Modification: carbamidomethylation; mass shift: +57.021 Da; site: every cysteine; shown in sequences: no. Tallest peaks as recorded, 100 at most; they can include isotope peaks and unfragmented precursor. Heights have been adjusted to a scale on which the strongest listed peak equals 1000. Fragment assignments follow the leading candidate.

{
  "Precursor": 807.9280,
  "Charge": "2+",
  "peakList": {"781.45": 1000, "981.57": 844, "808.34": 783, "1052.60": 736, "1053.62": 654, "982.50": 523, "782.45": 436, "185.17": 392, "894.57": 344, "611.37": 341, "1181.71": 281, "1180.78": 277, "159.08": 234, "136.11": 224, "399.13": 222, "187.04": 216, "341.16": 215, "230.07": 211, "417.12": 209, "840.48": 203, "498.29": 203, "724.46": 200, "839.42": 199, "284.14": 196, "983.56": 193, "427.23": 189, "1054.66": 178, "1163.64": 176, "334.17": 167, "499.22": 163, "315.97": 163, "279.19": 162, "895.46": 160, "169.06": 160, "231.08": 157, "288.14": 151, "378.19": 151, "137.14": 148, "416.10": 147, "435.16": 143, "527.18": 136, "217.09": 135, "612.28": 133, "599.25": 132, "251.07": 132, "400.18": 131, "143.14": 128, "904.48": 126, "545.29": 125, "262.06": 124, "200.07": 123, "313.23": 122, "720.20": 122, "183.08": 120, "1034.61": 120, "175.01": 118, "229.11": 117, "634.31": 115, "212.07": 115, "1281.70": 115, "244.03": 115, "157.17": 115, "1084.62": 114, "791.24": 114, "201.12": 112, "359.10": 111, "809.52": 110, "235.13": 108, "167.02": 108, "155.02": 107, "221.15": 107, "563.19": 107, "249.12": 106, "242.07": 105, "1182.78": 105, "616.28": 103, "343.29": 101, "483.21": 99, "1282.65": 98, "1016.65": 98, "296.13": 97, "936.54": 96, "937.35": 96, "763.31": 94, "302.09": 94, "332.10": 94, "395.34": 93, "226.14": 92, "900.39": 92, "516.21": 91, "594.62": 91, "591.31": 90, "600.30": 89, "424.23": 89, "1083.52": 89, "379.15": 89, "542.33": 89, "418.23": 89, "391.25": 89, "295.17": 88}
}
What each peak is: 185.17 y1 +R(+10.01), 313.23 y2 +Q, 427.23 y3 +N, 498.29 y4 +A, 611.37 y5 +L, 724.46 y6 +L, 781.45 y7 +G, 391.25 y7++, 894.57 y8 +L, 981.57 y9 +S, 1052.60 y10 +A, 1180.78 y11 +Q, 1281.70 y12 +T, 187.04 b2 +EG, 334.17 b3 +F, 435.16 b4 +T, 563.19 b5 +Q, 634.31 b6 +A, 295.17 y2-H2O, 1034.61 y10-H2O, 1163.64 y11-NH3, 169.06 b2-H2O, 417.12 b4-H2O, 545.29 b5-H2O, 616.28 b6-H2O, 159.08 a2, 612.28 y5 isotope, 782.45 y7 isotope, 895.46 y8 isotope, 982.50 y9 isotope, 1282.65 y12 isotope
Candidate sequences:
1. EGFTQASLGLLANQR(+10.01) (firm)
Share of listed intensity explained: 45%; Bond coverage: 13 of 14; Organism: Homo sapiens; Neutral mass: 1613.841 Da; Residues whose order the peaks leave open: E1-G2

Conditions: Taxon: Homo sapiens. Data acquired on Orbitrap Fusion. The fragment scans are low resolution (about ±0.5 m/z).